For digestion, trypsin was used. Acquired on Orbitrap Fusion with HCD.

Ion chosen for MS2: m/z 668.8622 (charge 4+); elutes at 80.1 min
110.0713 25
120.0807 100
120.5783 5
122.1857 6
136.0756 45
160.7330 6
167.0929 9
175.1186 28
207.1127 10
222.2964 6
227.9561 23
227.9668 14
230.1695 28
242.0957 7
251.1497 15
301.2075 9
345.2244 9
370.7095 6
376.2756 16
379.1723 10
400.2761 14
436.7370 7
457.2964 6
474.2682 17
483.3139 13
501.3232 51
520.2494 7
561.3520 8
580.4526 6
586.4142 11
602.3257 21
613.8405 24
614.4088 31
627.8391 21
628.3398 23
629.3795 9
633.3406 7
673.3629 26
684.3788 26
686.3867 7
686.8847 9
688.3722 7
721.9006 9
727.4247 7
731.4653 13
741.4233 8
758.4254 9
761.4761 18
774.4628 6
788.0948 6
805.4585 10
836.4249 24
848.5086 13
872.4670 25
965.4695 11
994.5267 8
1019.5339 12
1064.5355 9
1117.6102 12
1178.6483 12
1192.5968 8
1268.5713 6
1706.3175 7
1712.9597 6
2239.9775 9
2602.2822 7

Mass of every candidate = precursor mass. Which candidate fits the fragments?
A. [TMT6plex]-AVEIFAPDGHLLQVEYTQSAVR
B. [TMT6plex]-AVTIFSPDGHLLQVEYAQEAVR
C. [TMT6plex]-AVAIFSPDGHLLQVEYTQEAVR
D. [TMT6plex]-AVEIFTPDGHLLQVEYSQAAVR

B = [TMT6plex]-AVTIFSPDGHLLQVEYAQEAVR.

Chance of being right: 99%
Matched peaks: 175.1186 (y1); 345.2244 (y3); 474.2682 (y4); 602.3257 (y5); 673.3629 (y6); 836.4249 (y7); 965.4695 (y8); 1064.5355 (y9); 1192.5968 (y10); 301.2075 (b1); 400.2761 (b2); 501.3232 (b3); 614.4088 (b4); 761.4761 (b5); 848.5086 (b6); 1117.6102 (b9); 627.8391 (b10++); 684.3788 (b11++); 483.3139 (b3-H2O); 586.4142 (a4); 251.1497 (HL internal); 520.2494 (PDGHL internal); 110.0713 (imm. H); 120.0807 (imm. F); 136.0756 (imm. Y); 230.1695 (whole tag); 628.3398 (b10++ M+1)